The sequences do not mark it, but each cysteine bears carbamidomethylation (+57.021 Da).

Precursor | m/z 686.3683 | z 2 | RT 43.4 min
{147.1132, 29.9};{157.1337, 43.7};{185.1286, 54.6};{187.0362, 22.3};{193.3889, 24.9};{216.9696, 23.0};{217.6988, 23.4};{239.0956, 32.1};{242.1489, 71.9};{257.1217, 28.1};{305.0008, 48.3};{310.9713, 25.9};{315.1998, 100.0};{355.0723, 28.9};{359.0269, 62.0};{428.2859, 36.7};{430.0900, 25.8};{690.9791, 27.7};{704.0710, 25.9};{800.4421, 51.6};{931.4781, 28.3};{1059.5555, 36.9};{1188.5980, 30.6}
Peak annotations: {"y1+": 147.1132, "y3+": 315.1998, "y4+": 428.2859, "y8+": 800.4421, "y9+": 931.4781, "y11+": 1059.5555, "b2+": 185.1286, "b3+": 242.1489, "a2+": 157.1337, "int. AGAG": 257.1217}
Peptide candidates:
  IAGAGAMGSVELPAK [99%]
Calculated mass: 1370.7228 Da
Intensity explained: 55%
Source protein: Mycocerosate synthase (mas, A0ABD4Q2W2)
Protein's organism: Mycobacterium tuberculosis
Precursor neutral mass: 1370.722 Da
Order taken from the database: I1-A2, G5-A6, G8-E11, P13-A14

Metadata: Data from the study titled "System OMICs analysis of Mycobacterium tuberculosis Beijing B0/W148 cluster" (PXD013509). organism=Mycobacterium tuberculosis. The sample: material: cells; medium: Middlebrook 7H9 with OADC; extract: whole-cell lysate, in-gel trypsin digest. Peptides were generated by digestion with trypsin. The measurements were made on Q Exactive.